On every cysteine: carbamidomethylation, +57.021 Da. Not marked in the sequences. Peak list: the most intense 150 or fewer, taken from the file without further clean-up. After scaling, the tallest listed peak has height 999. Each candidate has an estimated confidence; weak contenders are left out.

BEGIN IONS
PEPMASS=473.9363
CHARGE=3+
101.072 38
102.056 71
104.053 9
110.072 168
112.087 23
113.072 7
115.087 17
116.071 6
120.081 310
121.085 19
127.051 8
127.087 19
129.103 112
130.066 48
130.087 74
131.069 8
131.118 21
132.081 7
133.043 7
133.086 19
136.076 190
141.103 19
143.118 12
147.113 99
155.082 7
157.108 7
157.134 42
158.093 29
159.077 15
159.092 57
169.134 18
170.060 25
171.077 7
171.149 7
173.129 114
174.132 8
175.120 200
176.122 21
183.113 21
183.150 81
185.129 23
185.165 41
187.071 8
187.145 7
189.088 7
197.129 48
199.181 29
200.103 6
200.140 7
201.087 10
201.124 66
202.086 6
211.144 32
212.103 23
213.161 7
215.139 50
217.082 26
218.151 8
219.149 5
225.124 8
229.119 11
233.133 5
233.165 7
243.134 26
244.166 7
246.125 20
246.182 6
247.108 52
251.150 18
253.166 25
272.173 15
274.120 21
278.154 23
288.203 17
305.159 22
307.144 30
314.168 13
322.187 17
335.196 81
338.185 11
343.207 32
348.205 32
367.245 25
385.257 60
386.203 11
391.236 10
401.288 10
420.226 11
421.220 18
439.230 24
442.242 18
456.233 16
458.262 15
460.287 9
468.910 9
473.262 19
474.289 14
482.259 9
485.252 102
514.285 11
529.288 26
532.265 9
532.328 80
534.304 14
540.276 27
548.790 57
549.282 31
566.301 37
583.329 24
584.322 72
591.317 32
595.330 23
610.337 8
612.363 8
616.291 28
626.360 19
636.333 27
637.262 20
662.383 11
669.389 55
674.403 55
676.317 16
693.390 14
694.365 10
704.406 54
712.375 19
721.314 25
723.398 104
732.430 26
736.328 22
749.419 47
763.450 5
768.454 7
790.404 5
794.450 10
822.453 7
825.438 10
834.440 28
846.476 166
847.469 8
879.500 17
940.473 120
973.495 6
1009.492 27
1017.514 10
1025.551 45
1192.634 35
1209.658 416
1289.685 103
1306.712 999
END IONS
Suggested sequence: LPLRPMQVYFR - almost certain
Molecular formula: C67H106N18O14S
Precursor mass error: +1.0 ppm
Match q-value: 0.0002
Organism: Trypanosoma brucei
Residues whose order the peaks leave open: P5-M6
Labelled peaks:
mz,ion
101.072,Q immonium
104.053,M immonium
112.087,R-NH3 immonium
120.081,F immonium
121.085,F immonium isotope
136.076,Y immonium
157.108,y1-H2O
158.093,y1-NH3
175.120,y1
176.122,y1 isotope
183.150,a2
211.144,b2
305.159,y2-NH3
322.187,y2
367.245,int PLR
485.252,y3
540.276,y8-NH3^2
548.790,y8^2
584.322,y4
712.375,y5
723.398,int PLRPMQ
940.473,y7
1192.634,y9-NH3
1209.658,y9
1289.685,y10-NH3
1306.712,y10

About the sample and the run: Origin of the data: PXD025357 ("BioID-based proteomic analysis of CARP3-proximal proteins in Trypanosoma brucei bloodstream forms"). The sample material stems from Trypanosoma brucei. Sample details: material: cells; time: bloodstream form. Cleavage enzyme: trypsin. MS instrument: Q Exactive. Note that fragments of known charge are reported as if singly charged.